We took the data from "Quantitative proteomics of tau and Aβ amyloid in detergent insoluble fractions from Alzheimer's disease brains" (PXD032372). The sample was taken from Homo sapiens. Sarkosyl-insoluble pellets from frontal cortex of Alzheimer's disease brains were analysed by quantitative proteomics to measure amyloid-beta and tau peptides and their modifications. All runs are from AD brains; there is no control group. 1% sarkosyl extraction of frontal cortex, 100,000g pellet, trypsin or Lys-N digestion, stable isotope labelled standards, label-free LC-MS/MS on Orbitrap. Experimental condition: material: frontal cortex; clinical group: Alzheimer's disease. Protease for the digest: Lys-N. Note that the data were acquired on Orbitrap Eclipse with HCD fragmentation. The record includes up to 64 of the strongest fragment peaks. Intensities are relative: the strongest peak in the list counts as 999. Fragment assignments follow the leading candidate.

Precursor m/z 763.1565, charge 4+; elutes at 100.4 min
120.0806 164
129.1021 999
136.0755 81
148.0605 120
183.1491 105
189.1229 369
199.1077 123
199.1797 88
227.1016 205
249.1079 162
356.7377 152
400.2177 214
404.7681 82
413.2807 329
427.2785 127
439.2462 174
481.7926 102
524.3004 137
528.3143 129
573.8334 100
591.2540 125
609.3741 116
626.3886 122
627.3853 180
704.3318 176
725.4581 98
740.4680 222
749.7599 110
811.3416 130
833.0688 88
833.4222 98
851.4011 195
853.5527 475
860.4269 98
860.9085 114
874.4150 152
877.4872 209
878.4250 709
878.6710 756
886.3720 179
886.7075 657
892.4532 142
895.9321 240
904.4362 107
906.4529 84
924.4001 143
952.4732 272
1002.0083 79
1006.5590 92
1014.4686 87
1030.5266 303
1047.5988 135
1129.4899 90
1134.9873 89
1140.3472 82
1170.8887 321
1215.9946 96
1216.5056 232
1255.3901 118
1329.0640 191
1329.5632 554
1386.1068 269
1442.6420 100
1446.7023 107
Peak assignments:
1030.53,y19++
952.47,y17++
895.93,y16++
877.49,b9
851.40,y15-H2O++
439.25,b9++
249.11,y2
524.30,b11++
1047.60,b11
148.06,y1
904.44,y8
1446.70,y13
573.83,b12++
1002.01,y18++
Ranking:
  KVAHALAEGLGVIAC[Carbamidomethyl]IGEKLDEREAGITE [90%]
Mods: carbamidomethylation on C15
Chemical formula: C131H221N37O44S
Calculated mass: 3048.5914 Da
Matched intensity: 18%
Cleavages seen: 9 of 28
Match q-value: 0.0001
Protein match: Triosephosphate isomerase (TPI1, P60174)
Protein positions: 113-141
Observed mass: 3048.597 Da